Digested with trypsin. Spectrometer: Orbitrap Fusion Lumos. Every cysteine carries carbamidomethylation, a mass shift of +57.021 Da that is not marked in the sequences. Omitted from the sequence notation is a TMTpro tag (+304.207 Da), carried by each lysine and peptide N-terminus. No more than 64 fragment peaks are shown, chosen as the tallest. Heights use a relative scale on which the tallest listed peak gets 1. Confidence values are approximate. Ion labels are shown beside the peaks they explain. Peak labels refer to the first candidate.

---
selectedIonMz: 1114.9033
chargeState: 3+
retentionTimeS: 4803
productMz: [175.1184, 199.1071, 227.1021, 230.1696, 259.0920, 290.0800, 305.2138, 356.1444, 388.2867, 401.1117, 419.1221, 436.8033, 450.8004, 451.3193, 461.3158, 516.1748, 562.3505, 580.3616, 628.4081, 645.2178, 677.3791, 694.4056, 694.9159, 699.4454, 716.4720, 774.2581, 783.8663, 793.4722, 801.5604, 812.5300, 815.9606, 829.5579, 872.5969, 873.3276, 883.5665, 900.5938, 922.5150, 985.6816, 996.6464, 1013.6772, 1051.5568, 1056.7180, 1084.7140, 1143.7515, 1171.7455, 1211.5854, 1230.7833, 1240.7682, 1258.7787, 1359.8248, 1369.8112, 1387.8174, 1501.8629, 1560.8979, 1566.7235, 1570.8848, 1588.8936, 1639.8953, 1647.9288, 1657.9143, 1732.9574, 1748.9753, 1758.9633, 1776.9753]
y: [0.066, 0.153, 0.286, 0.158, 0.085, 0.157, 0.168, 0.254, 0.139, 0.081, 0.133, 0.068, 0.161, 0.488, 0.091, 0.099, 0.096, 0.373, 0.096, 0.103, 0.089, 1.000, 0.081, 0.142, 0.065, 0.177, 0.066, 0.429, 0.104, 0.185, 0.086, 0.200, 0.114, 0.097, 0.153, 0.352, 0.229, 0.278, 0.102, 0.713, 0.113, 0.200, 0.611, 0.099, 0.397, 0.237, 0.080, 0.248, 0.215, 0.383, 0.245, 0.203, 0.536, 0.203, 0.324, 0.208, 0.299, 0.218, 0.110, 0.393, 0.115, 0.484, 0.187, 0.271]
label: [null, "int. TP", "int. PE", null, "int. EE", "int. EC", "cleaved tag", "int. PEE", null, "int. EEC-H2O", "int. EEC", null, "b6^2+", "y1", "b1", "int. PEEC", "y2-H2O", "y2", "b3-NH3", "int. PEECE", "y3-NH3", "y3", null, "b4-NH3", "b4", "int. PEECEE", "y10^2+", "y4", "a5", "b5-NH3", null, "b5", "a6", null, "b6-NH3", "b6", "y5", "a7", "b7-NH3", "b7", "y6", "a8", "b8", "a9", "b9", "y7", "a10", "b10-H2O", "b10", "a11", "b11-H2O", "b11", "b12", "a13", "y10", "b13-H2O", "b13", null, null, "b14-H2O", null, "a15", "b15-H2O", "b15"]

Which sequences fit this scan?
  RLAALALASSENSSTPEECEEVNEK [confident]

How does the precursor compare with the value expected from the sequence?
We calculate m/z 1114.9041, so the error is -0.8 ppm.